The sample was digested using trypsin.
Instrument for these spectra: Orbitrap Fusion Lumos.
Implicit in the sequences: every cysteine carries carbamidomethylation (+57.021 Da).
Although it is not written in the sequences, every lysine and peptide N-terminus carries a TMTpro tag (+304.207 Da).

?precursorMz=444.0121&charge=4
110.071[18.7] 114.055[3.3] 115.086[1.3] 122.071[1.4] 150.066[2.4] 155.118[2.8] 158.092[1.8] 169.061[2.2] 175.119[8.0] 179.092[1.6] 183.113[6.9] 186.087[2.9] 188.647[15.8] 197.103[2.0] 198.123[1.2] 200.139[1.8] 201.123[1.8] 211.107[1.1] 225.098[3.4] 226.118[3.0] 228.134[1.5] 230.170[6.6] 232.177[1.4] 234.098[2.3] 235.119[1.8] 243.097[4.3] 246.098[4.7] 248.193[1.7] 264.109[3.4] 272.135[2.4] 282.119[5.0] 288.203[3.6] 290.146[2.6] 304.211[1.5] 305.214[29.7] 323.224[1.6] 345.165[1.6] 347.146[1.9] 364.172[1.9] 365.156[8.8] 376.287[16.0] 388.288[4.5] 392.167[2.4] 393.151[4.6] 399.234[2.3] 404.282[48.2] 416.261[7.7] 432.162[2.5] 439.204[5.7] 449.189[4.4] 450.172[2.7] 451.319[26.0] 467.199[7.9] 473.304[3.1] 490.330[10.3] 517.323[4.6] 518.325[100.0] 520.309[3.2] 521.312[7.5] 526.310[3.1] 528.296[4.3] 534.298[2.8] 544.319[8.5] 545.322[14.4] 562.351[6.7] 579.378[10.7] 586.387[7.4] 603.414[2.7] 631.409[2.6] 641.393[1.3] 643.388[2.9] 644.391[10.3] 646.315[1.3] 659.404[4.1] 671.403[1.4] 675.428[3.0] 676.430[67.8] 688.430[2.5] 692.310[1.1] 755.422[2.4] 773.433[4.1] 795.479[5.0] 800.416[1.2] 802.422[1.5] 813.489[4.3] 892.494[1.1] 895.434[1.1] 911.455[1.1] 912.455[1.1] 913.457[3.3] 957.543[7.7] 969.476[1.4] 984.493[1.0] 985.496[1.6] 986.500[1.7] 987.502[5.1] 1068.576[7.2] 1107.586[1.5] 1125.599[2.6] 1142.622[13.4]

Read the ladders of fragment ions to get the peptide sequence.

The precursor sits at m/z 444.0121 with charge 4+, so the neutral mass is 1772.019 Da.

y ladder, read from the C-terminal end, beginning with water plus a proton (19.018):
y1 451.319: +432.301 = K(+304.21)
y2 579.378: +128.059 = Q
y3 676.430: +97.052 = P
y4 813.489: +137.059 = H
y6 957.543: +144.054 = possibly G + S
y8 1142.622: +185.079 = possibly A + N, or G + Q
Spacing between the final y ion and MH+: 630.40 = a gap (residues unknown)

Stepping through the b ions from the N-terminus, beginning from a proton (1.007):
b1 404.282: +403.275 = V with the terminal +304.21
b2 518.325: +114.043 = N
b3 631.409: +113.084 = L/I
b4 688.430: +57.021 = G

Given the precursor mass, the b ion at 688.430 and the y ion at 957.543 break bonds that are 128.06 apart: Q

That gives VNLGQ[144.054]HPQK; these steps do not settle the rest. L = Leu or Ile.

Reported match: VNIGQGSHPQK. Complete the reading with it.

The gap of 144.054 is GS, calculated 144.053.
Calculated mass 1772.019 Da; observed 1772.019 Da.

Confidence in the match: very strong
Annotated peaks: immonium H (110.071); internal GQ-CO (158.092); internal GQ (186.087); internal SH-CO (197.103); internal PQ-CO (198.123); internal NI-CO (200.139); internal SH (225.098); internal PQ (226.118); internal NI (228.134); internal HP (235.119); internal GSH-H2O (264.109); internal GSH (282.119); whole tag (305.214); a1 (376.287); b1 (404.282); y1 (451.319); a2 (490.330); b2 (518.325); y7-H2O++ (534.298); y2-NH3 (562.351); y2 (579.378); a3 (603.414); b3 (631.409); y3-NH3 (659.404); b4-NH3 (671.403); y3 (676.430); b4 (688.430); y4-H2O (795.479); y4 (813.489); y6 (957.543); y7-NH3 (1068.576); y8-NH3 (1125.599); y8 (1142.622)